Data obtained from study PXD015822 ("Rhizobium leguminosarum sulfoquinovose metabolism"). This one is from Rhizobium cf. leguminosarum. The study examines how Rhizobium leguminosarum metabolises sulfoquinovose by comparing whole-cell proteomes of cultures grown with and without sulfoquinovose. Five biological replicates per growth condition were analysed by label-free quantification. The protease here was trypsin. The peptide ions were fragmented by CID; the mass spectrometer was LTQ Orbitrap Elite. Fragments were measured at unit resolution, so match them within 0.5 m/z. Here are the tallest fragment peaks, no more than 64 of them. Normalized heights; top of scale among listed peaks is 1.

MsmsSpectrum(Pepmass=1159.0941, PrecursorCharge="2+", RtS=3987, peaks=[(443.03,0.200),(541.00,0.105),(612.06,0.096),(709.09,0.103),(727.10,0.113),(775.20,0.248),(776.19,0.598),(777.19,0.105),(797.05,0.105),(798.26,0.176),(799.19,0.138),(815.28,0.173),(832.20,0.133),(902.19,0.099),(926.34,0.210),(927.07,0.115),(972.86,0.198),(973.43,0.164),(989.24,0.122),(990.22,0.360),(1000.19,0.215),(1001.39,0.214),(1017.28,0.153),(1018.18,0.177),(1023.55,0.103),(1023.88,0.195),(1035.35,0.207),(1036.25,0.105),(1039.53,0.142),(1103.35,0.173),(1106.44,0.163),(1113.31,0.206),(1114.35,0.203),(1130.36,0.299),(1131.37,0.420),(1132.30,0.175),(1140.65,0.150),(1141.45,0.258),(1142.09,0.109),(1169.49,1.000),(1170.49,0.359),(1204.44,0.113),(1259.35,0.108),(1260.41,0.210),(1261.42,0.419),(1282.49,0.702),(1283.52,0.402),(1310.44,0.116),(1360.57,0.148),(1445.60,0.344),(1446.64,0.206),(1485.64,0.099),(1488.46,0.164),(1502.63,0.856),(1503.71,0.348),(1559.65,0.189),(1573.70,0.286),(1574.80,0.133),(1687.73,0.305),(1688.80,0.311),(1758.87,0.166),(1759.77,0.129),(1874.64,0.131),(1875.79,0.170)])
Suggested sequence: AAETWANAGYLPATSLAADAKPK (almost certain)
Theoretical neutral mass: 2316.1750 Da | Precursor error: -0.6 ppm | Bond coverage: 11 of 22 | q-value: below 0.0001 | Measured neutral mass: 2316.174 Da
Explained peaks:
443.03 → y4
1001.39 → y10
1169.49 → y12
1282.49 → y13
1445.60 → y14
1502.63 → y15
1573.70 → y16
1687.73 → y17
1758.87 → y18
972.86 → y19^2
1023.88 → y20^2
815.28 → b8
1035.35 → b10
1874.64 → b19
1485.64 → y15-17
541.00 → b5-18
612.06 → b6-18
727.10 → b7-17
798.26 → b8-17
1017.28 → b10-18
1018.18 → b10-17
1130.36 → b11-18
1131.37 → b11-17
1036.25 → b10+i
1132.30 → b11-17+i
1170.49 → y12+i
1283.52 → y13+i
1446.64 → y14+i
1503.71 → y15+i
1574.80 → y16+i
1688.80 → y17+i
1875.79 → b19+i